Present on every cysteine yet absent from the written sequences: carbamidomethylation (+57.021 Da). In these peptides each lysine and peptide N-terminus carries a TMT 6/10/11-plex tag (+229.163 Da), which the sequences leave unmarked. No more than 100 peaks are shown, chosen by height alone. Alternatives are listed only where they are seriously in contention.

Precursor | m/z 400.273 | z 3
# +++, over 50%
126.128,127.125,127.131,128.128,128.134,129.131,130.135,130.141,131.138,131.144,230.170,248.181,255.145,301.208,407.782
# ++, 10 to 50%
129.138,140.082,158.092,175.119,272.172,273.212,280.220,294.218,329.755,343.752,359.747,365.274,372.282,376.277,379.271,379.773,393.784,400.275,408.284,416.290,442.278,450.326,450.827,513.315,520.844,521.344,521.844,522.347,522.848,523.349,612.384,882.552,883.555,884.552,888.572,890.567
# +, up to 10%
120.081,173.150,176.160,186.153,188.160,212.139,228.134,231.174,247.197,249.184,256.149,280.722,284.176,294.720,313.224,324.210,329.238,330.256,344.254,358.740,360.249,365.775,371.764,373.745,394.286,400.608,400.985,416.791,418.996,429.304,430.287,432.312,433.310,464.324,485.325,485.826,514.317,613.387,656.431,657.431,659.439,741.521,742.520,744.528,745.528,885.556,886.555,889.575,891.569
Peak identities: 175.119 (y1), 272.172 (y2), 442.278 (y4), 513.315 (y5), 612.384 (y6), 294.218 (b1++), 343.752 (b2++), 379.271 (b3++), 407.782 (b4++), 464.324 (b5++), 158.092 (y1-NH3), 255.145 (y2-NH3), 400.275 (p+++), 228.134 (internal VAG), 230.170 (whole tag), 126.128 (reporter), 127.125 (reporter), 127.131 (reporter), 128.128 (reporter), 128.134 (reporter), 129.131 (reporter), 129.138 (reporter), 130.135 (reporter), 130.141 (reporter), 131.138 (reporter), 131.144 (reporter), 231.174 (whole tag M+1), 256.149 (y2-NH3 M+1), 294.720 (b1++ M+1), 344.254 (b2++ M+1), 379.773 (b3++ M+1), 400.608 (p+++ M+1), 408.284 (b4++ M+1), 514.317 (y5 M+1), 613.387 (y6 M+1)
Rank 1: KVAGLPR (very high)
Chemical formula: C49[13C]8H101N13[15N]2O12; Calculated mass: 1197.7963 Da; Protein's organism: Rattus norvegicus; Stretches of unproven order: none

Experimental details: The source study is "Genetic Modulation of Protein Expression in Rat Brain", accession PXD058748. The sample was obtained from Rattus norvegicus. Cleavage enzyme: trypsin. Run on Orbitrap Fusion, fragmented with HCD.